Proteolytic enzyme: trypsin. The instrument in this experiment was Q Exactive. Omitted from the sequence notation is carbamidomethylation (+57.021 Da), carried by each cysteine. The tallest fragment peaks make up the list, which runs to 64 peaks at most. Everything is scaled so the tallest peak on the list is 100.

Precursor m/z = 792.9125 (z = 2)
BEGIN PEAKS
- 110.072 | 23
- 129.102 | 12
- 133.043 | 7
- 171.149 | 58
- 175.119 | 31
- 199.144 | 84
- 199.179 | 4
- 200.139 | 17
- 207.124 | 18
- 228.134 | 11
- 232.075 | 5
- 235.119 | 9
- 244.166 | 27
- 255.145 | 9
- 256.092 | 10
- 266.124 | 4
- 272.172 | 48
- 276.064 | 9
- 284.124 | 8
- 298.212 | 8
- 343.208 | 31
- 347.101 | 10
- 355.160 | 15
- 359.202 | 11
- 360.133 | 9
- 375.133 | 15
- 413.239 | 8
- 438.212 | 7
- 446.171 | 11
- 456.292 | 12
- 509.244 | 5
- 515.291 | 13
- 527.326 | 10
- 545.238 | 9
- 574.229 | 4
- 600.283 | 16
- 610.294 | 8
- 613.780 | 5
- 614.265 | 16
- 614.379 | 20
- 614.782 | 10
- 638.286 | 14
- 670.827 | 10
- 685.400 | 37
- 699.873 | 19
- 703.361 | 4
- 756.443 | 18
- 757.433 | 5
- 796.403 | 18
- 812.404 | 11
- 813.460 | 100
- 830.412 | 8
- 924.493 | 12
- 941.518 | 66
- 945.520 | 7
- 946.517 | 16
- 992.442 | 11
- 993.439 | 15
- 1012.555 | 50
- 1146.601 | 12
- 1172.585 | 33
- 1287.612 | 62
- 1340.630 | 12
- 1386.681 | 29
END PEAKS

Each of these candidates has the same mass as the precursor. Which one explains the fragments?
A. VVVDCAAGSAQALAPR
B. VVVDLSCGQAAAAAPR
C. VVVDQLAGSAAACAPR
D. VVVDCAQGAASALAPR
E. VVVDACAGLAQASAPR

Answer: D
The counts of b and y ions that match are 14 for A, 10 for B, 9 for C, 16 for D and 11 for E.

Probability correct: 0.99
Marked peaks:
133.043  immonium C(cam)
171.149  a2
175.119  y1
199.144  b2
232.075  int CA
255.145  y2-NH3
272.172  y2
276.064  int DC
298.212  b3
343.208  y3
347.101  int DCA
360.133  int CAQ
375.133  int VDC
413.239  b4
446.171  int VDCA
456.292  y4
527.326  y5
685.400  y7
756.443  y8
813.460  y9
924.493  y10-NH3
941.518  y10
1012.555  y11
1172.585  y12
1287.612  y13
1386.681  y14